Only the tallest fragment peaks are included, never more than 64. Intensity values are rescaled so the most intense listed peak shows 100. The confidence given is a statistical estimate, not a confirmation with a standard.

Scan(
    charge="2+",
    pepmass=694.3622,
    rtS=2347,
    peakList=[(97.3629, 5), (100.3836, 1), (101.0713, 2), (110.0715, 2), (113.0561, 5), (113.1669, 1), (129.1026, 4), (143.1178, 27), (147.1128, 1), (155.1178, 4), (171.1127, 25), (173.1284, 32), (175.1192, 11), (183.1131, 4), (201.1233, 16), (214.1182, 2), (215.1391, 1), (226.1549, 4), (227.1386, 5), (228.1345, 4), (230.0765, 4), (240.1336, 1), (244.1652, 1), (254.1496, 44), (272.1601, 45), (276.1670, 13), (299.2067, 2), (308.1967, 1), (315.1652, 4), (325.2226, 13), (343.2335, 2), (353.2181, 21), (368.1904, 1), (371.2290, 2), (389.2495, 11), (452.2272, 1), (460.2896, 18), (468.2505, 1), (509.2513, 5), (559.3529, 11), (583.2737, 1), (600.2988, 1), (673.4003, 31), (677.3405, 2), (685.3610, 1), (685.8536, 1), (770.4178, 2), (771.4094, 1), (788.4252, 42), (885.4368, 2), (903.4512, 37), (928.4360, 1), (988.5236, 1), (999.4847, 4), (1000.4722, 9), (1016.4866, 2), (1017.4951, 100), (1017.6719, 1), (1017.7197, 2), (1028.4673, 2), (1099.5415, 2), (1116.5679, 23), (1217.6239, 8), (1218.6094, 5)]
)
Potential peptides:
1) GLTVNDN(+0.98)NVALTR, secure
PTMs: deamidation on N7
Mass error: -0.3 ppm
Bonds covered: 11 of 12
Precursor neutral mass: 1386.710 Da
Ion assignments: 143.1178 a2, 171.1127 b2, 173.1284 internal-TV-CO, 175.1192 y1, 183.1131 internal-TV-H2O, 201.1233 internal-TV, 214.1182 internal-VN, 215.1391 internal-LT, 230.0765 internal-ND, 244.1652 a3, 254.1496 b3-H2O, 272.1601 b3, 276.1670 y2, 315.1652 internal-TVN, 343.2335 a4, 353.2181 b4-H2O, 371.2290 b4, 389.2495 y3, 452.2272 y8^2, 460.2896 y4, 468.2505 b5-NH3, 509.2513 y9^2, 559.3529 y5, 583.2737 b6-NH3, 600.2988 b6, 673.4003 y6, 685.3610 precursor-H2O^2, 685.8536 precursor-NH3^2, 770.4178 y7-H2O, 771.4094 y7-NH3, 788.4252 y7, 885.4368 y8-H2O, 903.4512 y8, 928.4360 b9, 999.4847 b10, 1000.4722 y9-NH3, 1017.4951 y9, 1099.5415 y10-NH3, 1116.5679 y10, 1217.6239 y11

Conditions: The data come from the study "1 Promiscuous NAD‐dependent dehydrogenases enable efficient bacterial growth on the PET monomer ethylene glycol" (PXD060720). Biological source: Paracoccus denitrificans SD1. Conditions of this sample: material: cells. Digestion protease: trypsin. The spectra come from Orbitrap Exploris 480, and fragmentation was by HCD.